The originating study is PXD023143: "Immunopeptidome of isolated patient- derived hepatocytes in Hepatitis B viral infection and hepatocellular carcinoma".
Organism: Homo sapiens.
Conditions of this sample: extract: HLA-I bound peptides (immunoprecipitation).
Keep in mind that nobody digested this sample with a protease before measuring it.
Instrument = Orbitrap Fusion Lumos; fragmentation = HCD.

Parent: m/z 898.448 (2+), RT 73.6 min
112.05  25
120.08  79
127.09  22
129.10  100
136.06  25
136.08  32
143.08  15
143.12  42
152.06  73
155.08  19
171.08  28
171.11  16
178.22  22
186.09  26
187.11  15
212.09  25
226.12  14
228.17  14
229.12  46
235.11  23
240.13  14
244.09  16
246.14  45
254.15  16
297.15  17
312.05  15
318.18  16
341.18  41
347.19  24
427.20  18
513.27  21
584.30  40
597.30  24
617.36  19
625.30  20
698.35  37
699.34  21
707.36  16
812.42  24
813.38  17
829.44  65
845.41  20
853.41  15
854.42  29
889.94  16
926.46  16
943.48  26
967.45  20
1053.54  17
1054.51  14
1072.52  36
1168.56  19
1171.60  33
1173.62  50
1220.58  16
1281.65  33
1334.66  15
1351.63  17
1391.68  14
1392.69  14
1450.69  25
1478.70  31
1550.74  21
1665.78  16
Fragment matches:
y2 +NI 246.14
y6 617.36
y8 +PD 829.44
y9 +N 943.48
y10 +E 1072.52
y11 +V 1171.60
y12 +Y 1334.66
y13 +G 1391.68
y14 +S 1478.70
y15²⁺ +F 813.38
b2 +GI 171.11
b3 +F 318.18
b6 +SGY 625.30
b8 +VE 853.41
b9 +N 967.45
b15 1550.74
y2-NH3 229.12
y8-NH3 812.42
y9-NH3 926.46
y10-H2O 1054.51
a2 143.12
a6 597.30
parent-NH3²⁺ 889.94
int PDK 341.18
int PDKTA 513.27
int PDKTAA 584.30
imm(F) 120.08
imm(Y) 136.08
y13+i 1392.69
Top candidate: GIFSGYVENPDKTAANI
P(correct): 99%
Modified residues: none; Monoisotopic mass: 1794.8788 Da; Matched intensity: 48%; Cleavages seen: 10 of 16; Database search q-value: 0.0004; Protein match: Acyl-coenzyme A synthetase ACSM2B, mitochondrial (ACSM2B, Q68CK6); Measured neutral mass: 1794.881 Da